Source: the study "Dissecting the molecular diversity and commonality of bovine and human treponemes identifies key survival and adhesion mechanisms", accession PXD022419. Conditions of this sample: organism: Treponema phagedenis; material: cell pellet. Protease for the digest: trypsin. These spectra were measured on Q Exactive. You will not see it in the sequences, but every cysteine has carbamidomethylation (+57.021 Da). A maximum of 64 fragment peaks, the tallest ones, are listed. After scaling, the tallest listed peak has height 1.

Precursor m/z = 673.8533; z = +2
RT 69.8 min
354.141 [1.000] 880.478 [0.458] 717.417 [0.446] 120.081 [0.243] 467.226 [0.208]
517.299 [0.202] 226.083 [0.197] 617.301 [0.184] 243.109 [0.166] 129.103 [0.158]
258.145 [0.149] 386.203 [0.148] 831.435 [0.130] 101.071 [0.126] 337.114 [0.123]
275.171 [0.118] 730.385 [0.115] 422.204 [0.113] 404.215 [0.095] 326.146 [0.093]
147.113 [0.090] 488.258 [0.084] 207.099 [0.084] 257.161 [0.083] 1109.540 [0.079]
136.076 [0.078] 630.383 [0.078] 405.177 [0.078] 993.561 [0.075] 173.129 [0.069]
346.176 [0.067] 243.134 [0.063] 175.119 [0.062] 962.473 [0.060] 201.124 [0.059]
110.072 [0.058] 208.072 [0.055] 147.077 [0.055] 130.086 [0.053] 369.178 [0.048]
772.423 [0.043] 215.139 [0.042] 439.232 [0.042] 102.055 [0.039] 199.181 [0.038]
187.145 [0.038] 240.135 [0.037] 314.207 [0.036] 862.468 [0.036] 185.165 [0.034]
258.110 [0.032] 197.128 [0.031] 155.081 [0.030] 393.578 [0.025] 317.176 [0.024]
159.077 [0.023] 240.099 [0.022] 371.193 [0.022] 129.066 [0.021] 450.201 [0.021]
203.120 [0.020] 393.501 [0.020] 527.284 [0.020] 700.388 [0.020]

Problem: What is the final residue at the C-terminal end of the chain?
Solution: Lysine, K.

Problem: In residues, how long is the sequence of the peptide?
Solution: Length: 11 residues.

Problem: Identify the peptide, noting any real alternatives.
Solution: (pyro)-QNQLYSILEQK
Probability correct: 99%

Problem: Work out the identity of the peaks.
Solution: 147.113: y1, 275.171: y2, 404.215: y3, 517.299: y4, 630.383: y5, 717.417: y6, 880.478: y7, 993.561: y8, 226.083: b2, 354.141: b3, 467.226: b4, 129.103: y1-H2O, 130.086: y1-NH3, 257.161: y2-H2O, 258.145: y2-NH3, 386.203: y3-H2O, 700.388: y6-NH3, 862.468: y7-H2O, 208.072: b2-H2O, 337.114: b3-NH3, 450.201: b4-NH3, 326.146: a3, 439.232: a4, 173.129: int SI-CO, 201.124: int SI, 215.139: int LE-CO, 240.099: int EQ-H2O, 243.109: int NQ, 243.134: int LE, 258.110: int EQ, 314.207: int SIL, 371.193: int LEQ, 101.071: Imm-Q, 102.055: Imm-E, 136.076: Imm-Y
Another precursor seems to contribute: TGMGFDNSVFMTIENAQR (3+), giving 159.077: b2, 175.119: y1, 488.258: y4, 617.301: y5, 730.385: y6, 831.435: y7, 962.473: y8, 1109.540: y9